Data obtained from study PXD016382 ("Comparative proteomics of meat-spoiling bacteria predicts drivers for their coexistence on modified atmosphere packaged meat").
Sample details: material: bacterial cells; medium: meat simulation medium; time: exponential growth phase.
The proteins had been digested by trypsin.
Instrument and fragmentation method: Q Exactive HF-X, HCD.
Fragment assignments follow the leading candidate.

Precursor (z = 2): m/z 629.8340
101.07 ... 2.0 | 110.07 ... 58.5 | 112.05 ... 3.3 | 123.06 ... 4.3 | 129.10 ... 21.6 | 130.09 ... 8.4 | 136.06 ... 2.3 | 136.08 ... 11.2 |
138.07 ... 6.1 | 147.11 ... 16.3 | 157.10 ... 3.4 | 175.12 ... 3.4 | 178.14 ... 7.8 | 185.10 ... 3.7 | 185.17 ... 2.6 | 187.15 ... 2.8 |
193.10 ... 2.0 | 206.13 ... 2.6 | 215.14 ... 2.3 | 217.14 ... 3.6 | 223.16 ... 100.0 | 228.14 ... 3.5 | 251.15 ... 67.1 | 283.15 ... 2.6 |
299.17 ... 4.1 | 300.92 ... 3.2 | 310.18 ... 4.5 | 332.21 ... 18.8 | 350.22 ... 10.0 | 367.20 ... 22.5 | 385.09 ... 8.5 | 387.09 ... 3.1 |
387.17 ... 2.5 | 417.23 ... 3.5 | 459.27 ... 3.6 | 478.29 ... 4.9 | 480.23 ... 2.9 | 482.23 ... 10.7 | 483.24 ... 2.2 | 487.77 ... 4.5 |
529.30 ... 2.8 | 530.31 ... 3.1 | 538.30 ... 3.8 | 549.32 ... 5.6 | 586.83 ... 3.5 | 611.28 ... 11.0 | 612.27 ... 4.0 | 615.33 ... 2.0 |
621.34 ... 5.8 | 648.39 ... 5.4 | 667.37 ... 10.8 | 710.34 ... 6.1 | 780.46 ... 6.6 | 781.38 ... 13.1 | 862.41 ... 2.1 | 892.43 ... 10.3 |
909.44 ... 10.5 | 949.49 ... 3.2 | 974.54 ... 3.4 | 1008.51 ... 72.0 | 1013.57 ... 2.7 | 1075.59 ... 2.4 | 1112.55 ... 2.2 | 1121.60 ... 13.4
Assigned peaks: 147.11 = y(1), 310.18 = y(2), 367.20 = y(3), 482.23 = y(4), 611.28 = y(5), 710.34 = y(6), 781.38 = y(7), 909.44 = y(8), 1008.51 = y(9), 1121.60 = y(10), 251.15 = b(2), 350.22 = b(3), 478.29 = b(4), 549.32 = b(5), 648.39 = b(6), 949.49 = b(9), 1112.55 = b(10), 129.10 = y(1)-H2O, 130.09 = y(1)-NH3, 332.21 = b(3)-H2O, 223.16 = a(2), 228.14 = int VQ, 299.17 = int VQA, 101.07 = imm Q, 110.07 = imm H, 136.08 = imm Y
Sequences that fit:
#1 HIVQAVEDGYK (very strong)
PTMs: none | Chemical formula: C56H87N15O18 | Matched intensity: 77% | Cleavages seen: 10 of 10